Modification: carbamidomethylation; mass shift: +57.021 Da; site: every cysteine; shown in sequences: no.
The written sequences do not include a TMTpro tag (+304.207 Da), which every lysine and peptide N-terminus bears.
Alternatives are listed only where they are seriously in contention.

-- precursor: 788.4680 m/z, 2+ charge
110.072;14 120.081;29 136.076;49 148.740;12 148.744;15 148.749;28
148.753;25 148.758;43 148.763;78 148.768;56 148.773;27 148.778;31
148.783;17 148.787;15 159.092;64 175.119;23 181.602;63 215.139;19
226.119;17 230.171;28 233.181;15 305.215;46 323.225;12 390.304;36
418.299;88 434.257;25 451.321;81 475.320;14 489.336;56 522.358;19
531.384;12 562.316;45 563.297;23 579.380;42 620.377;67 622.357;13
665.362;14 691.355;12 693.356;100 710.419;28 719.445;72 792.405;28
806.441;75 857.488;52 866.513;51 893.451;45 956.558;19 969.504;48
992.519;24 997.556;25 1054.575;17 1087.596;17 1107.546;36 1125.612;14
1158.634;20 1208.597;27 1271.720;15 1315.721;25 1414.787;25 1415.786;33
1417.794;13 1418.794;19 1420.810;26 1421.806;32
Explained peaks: 418.30 is b1, 451.32 is y1, 719.45 is b4, 620.38 is b3, 489.34 is b2, 857.49 is y5, 866.51 is b5, 305.22 is intact tag, 579.38 is y3, 390.30 is a1, 120.08 is imm(F), 710.42 is y4, 997.56 is b6, 1158.63 is y8, 956.56 is y6, 522.36 is y2, 1087.60 is y7, 1054.58 is b7, 1125.61 is b8
Possible identities:
1. LAMVFMGAK | firm, 99%
Modifications: only the fixed ones | Chemical formula: C60[13C]14H124N12[15N]4O16S2 | Bond coverage: 8 of 8 | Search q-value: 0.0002 | Precursor neutral mass: 1574.921 Da | Residues whose order the peaks leave open: none

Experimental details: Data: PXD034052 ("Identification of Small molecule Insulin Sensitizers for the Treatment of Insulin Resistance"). The sample was sourced from Mus musculus. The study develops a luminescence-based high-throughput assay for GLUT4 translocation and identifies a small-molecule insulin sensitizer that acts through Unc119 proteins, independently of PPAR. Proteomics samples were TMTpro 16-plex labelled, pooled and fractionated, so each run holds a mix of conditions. Sample conditions: multiplex: pooled TMTpro-16plex channels of mixed experimental conditions. Digestion of the proteins employed trypsin. The spectra come from Orbitrap Eclipse, and fragmentation was by HCD.